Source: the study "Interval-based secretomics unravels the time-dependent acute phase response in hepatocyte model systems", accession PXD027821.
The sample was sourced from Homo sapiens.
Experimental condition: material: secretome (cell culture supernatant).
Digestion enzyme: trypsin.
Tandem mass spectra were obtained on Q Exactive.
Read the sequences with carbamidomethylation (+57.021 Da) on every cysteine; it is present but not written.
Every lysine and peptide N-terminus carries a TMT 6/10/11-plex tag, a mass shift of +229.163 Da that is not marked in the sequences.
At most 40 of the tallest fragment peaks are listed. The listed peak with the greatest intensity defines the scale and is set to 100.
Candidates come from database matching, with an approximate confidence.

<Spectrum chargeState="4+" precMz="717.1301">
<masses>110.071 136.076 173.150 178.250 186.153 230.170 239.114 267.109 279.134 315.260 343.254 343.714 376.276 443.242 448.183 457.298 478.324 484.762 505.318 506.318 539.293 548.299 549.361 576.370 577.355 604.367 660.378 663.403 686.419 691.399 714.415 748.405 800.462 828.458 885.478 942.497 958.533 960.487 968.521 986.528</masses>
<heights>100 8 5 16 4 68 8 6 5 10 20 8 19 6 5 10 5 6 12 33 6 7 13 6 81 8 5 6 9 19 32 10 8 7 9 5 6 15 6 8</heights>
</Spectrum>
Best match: LYAHVYGNGQSEKPDENEK (90%)
Elemental formula: C118[13C]12H200N29[15N]3O40
Monoisotopic mass: 2864.4913 Da
Bond coverage: 8 of 18
Taxon: Homo sapiens
Neutral mass: 2864.491 Da
Residues whose order the peaks leave open: V5-K13, P14-D15, E16-N17
Peak annotations: 110.071 H immonium, 136.076 Y immonium, 230.170 tag ion, 315.260 a1, 343.254 b1, 376.276 y1, 478.324 a2, 505.318 y2, 506.318 b2, 549.361 a3, 577.355 b3, 686.419 a4, 714.415 b4, 748.405 y4, 958.533 b6-H2O, 960.487 y6